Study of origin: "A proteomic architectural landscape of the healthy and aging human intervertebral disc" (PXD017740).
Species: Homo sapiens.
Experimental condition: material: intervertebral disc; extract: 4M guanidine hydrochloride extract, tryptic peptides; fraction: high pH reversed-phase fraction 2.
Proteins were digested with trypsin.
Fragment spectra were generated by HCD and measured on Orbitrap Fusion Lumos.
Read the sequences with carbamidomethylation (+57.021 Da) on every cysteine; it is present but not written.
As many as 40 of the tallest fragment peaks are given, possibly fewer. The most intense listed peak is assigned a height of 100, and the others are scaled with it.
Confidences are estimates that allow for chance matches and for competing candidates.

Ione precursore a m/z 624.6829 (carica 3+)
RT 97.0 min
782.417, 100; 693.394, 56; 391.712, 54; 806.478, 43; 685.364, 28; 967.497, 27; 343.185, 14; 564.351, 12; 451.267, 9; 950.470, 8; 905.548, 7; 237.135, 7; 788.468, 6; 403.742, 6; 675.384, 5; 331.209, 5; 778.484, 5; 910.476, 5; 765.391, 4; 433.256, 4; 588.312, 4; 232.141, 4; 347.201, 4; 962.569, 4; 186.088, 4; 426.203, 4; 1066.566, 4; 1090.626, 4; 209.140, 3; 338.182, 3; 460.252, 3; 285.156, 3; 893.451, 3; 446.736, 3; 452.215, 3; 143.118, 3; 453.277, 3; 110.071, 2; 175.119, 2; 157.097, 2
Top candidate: HVTIIELVGQPPQEVGR (firm, 99%)
PTMs: none
Formula: C83H138N24O25
Calculated monoisotopic mass: 1871.0265 Da
Explained intensity: 99%
From protein: Sushi repeat-containing protein SRPX2 (SRPX2, O60687)
Position in protein: 375-391
Precursor neutral mass: 1871.027 Da
Order not fixed by the main ion series: H1-V2
Marked peaks: 175.119 y1 +R, 232.141 y2 +G, 331.209 y3 +V, 460.252 y4 +E, 588.312 y5 +Q, 685.364 y6 +P, 343.185 y6++, 782.417 y7 +P, 391.712 y7++, 910.476 y8 +Q, 967.497 y9 +G, 1066.566 y10 +V, 237.135 b2 +HV, 338.182 b3 +T, 451.267 b4 +I, 564.351 b5 +I, 693.394 b6 +E, 347.201 b6++, 806.478 b7 +L, 403.742 b7++, 905.548 b8 +V, 453.277 b8++, 962.569 b9 +G, 1090.626 b10 +Q, 765.391 y7-NH3, 893.451 y8-NH3, 446.736 y8-H2O++, 950.470 y9-NH3, 433.256 b4-H2O, 675.384 b6-H2O, 788.468 b7-H2O, 209.140 a2, 778.484 a7, 157.097 int. VG, 186.088 int. GQ, 285.156 int. VGQ, 452.215 int. PPQE, 110.071 imm H